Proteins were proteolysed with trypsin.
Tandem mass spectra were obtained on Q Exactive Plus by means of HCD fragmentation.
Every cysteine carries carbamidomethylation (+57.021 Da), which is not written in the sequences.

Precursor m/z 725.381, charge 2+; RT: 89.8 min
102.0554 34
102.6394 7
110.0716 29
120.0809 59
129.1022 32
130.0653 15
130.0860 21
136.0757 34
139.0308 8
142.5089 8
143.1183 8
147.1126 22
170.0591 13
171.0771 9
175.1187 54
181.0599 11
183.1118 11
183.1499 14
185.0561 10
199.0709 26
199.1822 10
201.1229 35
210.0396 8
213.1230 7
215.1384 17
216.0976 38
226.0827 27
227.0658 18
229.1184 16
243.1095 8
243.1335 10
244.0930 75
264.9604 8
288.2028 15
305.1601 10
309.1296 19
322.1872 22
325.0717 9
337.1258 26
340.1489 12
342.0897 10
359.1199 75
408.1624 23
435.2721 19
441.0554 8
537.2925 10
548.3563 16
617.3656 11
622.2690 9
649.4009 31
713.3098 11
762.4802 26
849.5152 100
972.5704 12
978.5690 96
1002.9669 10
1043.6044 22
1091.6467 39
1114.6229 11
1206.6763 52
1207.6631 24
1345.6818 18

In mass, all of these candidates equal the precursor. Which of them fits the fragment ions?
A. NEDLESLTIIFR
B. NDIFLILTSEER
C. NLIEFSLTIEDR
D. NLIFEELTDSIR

(A)
Matches (b and y ions) = 12 for A, 1 for B, 1 for C and 2 for D.

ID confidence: confident, 99%
Annotated peaks:
* 102.06 = imm(E)
* 120.08 = imm(F)
* 175.12 = y1+
* 183.11 = internal SL-H2O
* 201.12 = internal SL
* 215.14 = internal LT
* 216.10 = a2+
* 226.08 = b2-H2O+
* 227.07 = b2-NH3+
* 229.12 = internal DL
* 243.13 = internal LE
* 244.09 = b2+
* 305.16 = y2-NH3+
* 322.19 = y2+
* 342.09 = b3-NH3+
* 359.12 = b3+
* 435.27 = y3+
* 548.36 = y4+
* 649.40 = y5+
* 762.48 = y6+
* 849.52 = y7+
* 978.57 = y8+
* 1091.65 = y9+
* 1206.68 = y10+